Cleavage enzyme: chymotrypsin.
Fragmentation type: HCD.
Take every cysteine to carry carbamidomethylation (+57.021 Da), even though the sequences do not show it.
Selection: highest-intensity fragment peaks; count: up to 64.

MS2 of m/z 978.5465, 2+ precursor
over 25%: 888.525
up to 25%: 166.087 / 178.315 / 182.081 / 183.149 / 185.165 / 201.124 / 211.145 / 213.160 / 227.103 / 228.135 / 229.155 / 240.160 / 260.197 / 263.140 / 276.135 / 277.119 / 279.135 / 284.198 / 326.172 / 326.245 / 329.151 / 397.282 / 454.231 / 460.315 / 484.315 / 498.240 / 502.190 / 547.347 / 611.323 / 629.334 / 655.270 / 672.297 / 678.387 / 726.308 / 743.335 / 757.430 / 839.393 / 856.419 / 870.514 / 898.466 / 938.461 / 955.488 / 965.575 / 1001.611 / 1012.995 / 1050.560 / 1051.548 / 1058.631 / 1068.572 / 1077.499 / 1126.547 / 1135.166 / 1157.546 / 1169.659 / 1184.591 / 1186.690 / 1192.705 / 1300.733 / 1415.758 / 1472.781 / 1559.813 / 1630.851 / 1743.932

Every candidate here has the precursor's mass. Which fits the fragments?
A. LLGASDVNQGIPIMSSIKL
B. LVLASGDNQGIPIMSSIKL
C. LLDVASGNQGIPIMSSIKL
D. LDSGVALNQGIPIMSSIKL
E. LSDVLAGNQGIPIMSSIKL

LVLASGDNQGIPIMSSIKL, choice B. b and y ions with a match: 13 for A, 21 for B, 12 for C, 12 for D and 13 for E.

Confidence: 99%
Fragment matches: 183.149 = IP-CO internal | 185.165 = a2 | 201.124 = SI internal | 211.145 = IP internal | 213.160 = b2 | 260.197 = y2 | 284.198 = VLA internal | 326.245 = b3 | 397.282 = b4 | 460.315 = y4 | 484.315 = b5 | 547.347 = y5 | 629.334 = PIMSSI internal | 678.387 = y6 | 870.514 = y8-H2O | 888.525 = y8 | 898.466 = b9 | 938.461 = b10-NH3 | 955.488 = b10 | 1001.611 = y9 | 1050.560 = b11-H2O | 1051.548 = b11-NH3 | 1058.631 = y10 | 1068.572 = b11 | 1169.659 = y11-NH3 | 1186.690 = y11 | 1300.733 = y12 | 1415.758 = y13 | 1472.781 = y14 | 1559.813 = y15 | 1630.851 = y16 | 1743.932 = y17